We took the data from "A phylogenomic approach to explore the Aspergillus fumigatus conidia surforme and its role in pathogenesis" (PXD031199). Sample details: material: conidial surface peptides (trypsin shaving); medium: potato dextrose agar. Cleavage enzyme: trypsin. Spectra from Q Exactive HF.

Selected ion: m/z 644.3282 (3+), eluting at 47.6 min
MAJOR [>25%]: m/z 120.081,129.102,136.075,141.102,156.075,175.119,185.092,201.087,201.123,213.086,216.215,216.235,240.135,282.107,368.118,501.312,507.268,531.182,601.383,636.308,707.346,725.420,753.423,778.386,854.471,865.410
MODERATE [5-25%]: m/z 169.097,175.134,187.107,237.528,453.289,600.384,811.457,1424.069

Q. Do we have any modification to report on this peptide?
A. None to report.

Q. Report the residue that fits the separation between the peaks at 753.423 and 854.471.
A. A difference of 101.048 is observed; it matches threonine (T), residue mass 101.048.

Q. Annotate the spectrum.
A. 175.12 = y1 +R; 507.27 = y4 +FNA; 636.31 = y5 +E; 707.35 = y6 +A; 778.39 = y7 +A; 865.41 = y8 +S; 169.10 = b2 +AP; 753.42 = b7; 854.47 = b8 +T; 141.10 = a2; 120.08 = imm(F)

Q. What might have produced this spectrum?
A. APSIRDITPDSAAEFNAR, 99%

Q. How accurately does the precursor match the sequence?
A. By calculation the m/z is 644.3254, which means an error of +4.3 ppm.